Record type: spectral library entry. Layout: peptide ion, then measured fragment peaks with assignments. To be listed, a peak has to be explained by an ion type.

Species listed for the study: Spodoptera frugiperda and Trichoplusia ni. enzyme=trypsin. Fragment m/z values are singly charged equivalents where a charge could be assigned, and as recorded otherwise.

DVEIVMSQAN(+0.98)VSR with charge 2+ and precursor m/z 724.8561
BEGIN PEAKS
	992.4832 100 y9
	893.4150 99 y8
	344.1447 88 b3
	187.1078 51 a2
	361.2194 46 y3
	762.3743 42 y7
	215.1031 42 b2
	457.2276 32 b4
	1105.5635 21 y10
	262.1504 17 y2
	476.2443 16 y4
	547.2868 9 y5
	175.1196 6 y1
	675.3413 5 y6
END PEAKS
Assignment confidence: 99%

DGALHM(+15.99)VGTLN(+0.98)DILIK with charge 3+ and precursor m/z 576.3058
BEGIN PEAKS
	716.4204 100 y6
	829.5031 23 y7
	457.2277 21 internal LN(+0.98)DI
	173.0556 21 b2
	344.1460 17 internal LN(+0.98)D
	147.1128 17 y1
	260.1977 16 y2
	740.3400 13 b7
	244.0943 13 b3
	898.4135 12 b9
	987.5694 12 y9
	486.3637 12 y4
	797.3615 11 b8
	601.3932 10 y5
	712.3470 9 a7
END PEAKS
Assignment confidence: 95%

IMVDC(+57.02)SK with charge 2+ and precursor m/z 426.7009
BEGIN PEAKS
	608.2716 100 y5
	739.3101 76 y6
	217.1371 67 a2
	509.2022 48 y4
	394.1753 48 y3
	234.1447 15 y2
	147.1128 13 y1
	245.1318 11 b2
	129.1025 10 y1-H2O
	346.1432 7 internal MVD
	375.1353 7 internal VDC(+57.02)
	133.0436 5 C(cam) immonium
	276.0654 3 internal DC(+57.02)
	248.0706 2 internal C(+57.02)S
	130.0867 2 y1-NH3
	216.1343 2 y2-H2O
	215.1035 2 internal VD
END PEAKS
Assignment confidence: 99%